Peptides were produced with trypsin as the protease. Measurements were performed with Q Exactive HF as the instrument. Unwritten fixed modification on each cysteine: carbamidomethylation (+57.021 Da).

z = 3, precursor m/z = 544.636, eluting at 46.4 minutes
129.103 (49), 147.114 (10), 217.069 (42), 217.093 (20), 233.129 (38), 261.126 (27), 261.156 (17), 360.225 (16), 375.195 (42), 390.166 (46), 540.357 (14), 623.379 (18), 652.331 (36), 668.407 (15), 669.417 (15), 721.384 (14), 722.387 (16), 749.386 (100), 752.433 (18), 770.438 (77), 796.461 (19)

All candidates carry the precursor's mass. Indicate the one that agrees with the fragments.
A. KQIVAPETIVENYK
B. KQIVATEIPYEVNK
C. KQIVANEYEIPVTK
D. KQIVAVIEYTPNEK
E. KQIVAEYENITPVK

Answer: B
Compare the matched b and y ions: 3 for A, 8 for B, 2 for C, 2 for D and 2 for E.

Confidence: 99%
Peaks accounted for:
129.10 y1-H2O
147.11 y1
233.13 internal-PY-CO
261.13 internal-PY
261.16 y2
360.23 y3
375.20 y6^2+
390.17 internal-PYE
540.36 b5
623.38 b6-H2O
652.33 y5
749.39 y6
752.43 b7-H2O
770.44 b7